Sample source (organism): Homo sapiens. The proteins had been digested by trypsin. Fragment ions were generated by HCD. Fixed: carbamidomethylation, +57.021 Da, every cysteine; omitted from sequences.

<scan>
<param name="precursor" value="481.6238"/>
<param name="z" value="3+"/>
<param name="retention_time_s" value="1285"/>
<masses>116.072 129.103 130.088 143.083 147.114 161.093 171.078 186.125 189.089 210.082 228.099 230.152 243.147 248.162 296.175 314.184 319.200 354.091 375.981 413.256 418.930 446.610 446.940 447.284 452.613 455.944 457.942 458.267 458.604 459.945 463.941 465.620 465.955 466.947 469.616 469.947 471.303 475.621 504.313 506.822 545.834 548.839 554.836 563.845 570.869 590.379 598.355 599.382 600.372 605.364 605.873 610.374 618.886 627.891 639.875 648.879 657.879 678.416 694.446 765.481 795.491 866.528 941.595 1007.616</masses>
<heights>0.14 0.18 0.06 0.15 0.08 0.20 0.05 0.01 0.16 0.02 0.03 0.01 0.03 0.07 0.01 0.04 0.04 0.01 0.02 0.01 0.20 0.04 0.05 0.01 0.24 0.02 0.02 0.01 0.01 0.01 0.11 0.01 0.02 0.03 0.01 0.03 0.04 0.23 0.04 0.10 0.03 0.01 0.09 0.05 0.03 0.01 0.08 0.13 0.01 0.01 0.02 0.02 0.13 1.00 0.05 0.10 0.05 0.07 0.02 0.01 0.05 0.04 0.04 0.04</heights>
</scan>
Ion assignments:
y1 +K 147.114
y2 +T 248.162
y3 +A 319.200
y8 941.595
y8^2+ 471.303
y9^2+ +A 506.822
y10^2+ +K 570.869
y11^2+ +G 599.382
y12^2+ +G 627.891
y12^3+ 418.930
y13^2+ +T 678.416
y13^3+ 452.613
b2 +ST 189.089
b12^2+ 598.355
b13^2+ +T 648.879
y1-18 129.103
y1-17 130.088
y2-18 230.152
y2-17^2+ 116.072
y11-18^2+ 590.379
y12-18^2+ 618.886
b2-18 171.078
b3-18 228.099
b13-18^2+ 639.875
a2 161.093
precursor-18^3+ 475.621
int(GK) 186.125
int(GGK) 243.147
int(GGKA) 314.184
int(PRKQLA) 694.446
Leading candidate: STGGKAPRKQLATK [99%]
PTMs: none | Share of listed intensity explained: 77% | Backbone bonds with an ion: 9 of 13